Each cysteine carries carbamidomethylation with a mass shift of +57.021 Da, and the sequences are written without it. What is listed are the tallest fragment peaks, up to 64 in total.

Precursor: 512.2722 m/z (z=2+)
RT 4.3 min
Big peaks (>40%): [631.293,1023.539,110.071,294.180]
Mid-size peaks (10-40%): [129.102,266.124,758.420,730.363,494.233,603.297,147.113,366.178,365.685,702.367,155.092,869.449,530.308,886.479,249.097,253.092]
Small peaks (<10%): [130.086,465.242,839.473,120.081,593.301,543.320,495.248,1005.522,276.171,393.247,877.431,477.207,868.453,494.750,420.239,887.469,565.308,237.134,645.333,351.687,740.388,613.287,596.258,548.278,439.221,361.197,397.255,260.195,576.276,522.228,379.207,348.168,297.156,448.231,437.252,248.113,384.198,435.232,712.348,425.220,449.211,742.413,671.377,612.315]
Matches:
* HQLDHVFK (0.99)
Mods: none
Molecular formula: C47H70N14O12
Mass error: +0.1 ppm
Share of listed intensity explained: 83%
Backbone bonds with an ion: 7 of 7
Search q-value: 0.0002
Peak identities: 110.071 is Imm-H | 120.081 is Imm-F | 129.102 is y1-H2O | 130.086 is y1-NH3 | 147.113 is y1 | 237.134 is internal HV | 248.113 is b2-H2O | 249.097 is b2-NH3 | 253.092 is internal DH | 266.124 is b2 | 276.171 is y2-H2O | 294.180 is y2 | 361.197 is b3-H2O | 365.685 is b6++ | 366.178 is internal LDH | 379.207 is b3 | 393.247 is y3 | 435.232 is y7-NH3++ | 439.221 is b7++ | 465.242 is internal LDHV | 477.207 is b4-NH3 | 494.233 is b4 | 530.308 is y4 | 603.297 is a5 | 613.287 is b5-H2O | 631.293 is b5 | 645.333 is y5 | 702.367 is a6 | 712.348 is b6-H2O | 730.363 is b6 | 758.420 is y6 | 869.449 is y7-NH3 | 877.431 is b7 | 886.479 is y7 | 1023.539 is precursor

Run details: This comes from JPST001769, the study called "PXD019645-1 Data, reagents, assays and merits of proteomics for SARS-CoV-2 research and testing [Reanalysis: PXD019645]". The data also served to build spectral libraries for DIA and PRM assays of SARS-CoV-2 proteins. Peptides were produced with trypsin as the protease. Spectrometer: Orbitrap Fusion Lumos.